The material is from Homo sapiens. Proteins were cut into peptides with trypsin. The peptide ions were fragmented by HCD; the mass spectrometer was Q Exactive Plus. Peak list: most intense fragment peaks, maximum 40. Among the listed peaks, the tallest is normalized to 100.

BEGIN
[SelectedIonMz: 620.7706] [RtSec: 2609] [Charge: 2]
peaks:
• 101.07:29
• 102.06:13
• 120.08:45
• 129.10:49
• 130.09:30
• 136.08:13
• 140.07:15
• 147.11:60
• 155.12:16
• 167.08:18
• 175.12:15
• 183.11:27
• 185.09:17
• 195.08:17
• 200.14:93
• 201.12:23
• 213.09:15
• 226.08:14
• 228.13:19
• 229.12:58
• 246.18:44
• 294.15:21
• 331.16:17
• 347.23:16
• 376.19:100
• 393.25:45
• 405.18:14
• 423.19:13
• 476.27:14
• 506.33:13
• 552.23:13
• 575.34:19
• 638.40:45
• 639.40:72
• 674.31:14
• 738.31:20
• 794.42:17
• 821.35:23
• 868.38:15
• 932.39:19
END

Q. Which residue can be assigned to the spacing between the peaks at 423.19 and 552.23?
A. Gap 129.04: glutamate (E), residue mass 129.04.

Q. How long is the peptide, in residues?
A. A total of 9 residues.

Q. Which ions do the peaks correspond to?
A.
* 147.11 = y1
* 294.15 = y2
* 423.19 = y3
* 552.23 = y4
* 738.31 = y5
* 228.13 = b2
* 129.10 = y1-18
* 130.09 = y1-17
* 405.18 = y3-18
* 674.31 = y5-64
* 821.35 = y6-64
* 200.14 = a2
* 101.07 = imm. Q
* 102.06 = imm. E

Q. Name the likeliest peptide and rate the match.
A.
1) NLQM(ox)WEEM(ox)K (99%)

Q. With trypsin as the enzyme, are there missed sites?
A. None present.

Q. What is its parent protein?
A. Bifunctional glutamate/proline--tRNA ligase (EPRS1, P07814), residues 319 to 327.

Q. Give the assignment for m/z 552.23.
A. Identity of m/z 552.23: y4 - the last 4 residues (EEMK), charge 1+.